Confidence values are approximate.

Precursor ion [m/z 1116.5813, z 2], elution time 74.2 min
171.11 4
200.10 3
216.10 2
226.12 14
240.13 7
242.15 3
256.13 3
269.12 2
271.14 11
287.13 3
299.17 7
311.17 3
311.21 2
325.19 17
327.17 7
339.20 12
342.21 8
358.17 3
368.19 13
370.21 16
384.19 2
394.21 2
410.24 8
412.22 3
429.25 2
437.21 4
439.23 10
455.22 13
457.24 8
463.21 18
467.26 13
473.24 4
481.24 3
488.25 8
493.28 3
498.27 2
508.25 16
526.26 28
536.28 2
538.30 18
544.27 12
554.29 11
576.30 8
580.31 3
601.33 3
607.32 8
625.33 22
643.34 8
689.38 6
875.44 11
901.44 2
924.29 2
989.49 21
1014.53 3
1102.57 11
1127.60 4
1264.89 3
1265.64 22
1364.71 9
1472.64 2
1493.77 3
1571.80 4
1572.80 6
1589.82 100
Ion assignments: 1589.82 -> y15, 526.26 -> b7-H2O, 625.33 -> b8-H2O, 1265.64 -> y12, 989.49 -> y10, 463.21 -> y5, 325.19 -> int VPQ, 370.21 -> b5, 226.12 -> int PQ, 544.27 -> b7, 1102.57 -> y11, 875.44 -> y9, 439.23 -> b6-H2O, 1364.71 -> y13, 457.24 -> b6, 488.25 -> int PQVY, 342.21 -> a5, 643.34 -> b8, 576.30 -> y6, 299.17 -> b4, 689.38 -> y7, 1572.80 -> y15-NH3, 1571.80 -> y15-H2O, 171.11 -> b2, 200.10 -> int AGA, 412.22 -> int SVPQ, 287.13 -> int AGAS, 242.15 -> b3, 601.33 -> int PQVYI, 216.10 -> int GAS, 429.25 -> a6
Candidate peptides: {"AVAGASSVPQVYINGELIGGSDK": 0.99}
Chemical formula: C97H158N26O34
Precursor error: +2.1 ppm
Intensity explained: 67%
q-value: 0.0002
From protein: Glutathione peroxidase (THSYN_16975, A0A2K8UAA4)
Residues: 214-236
Species: Candidatus Thiodictyon
Precursor neutral mass: 2231.148 Da

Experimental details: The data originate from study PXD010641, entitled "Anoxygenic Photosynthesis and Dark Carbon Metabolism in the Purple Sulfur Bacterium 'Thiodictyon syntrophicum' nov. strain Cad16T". The sample was prepared from Candidatus Thiodictyon syntrophicum str. Cad16. Sample details: strain: Cad16T; genome: GCA_002813775.1; material: cells from in situ dialysis bag culture; medium: autotrophic Pfennig's medium II; setting: Lake Cadagno chemocline, in situ. Digest: trypsin. MS2 spectra: HCD, acquired on Q Exactive.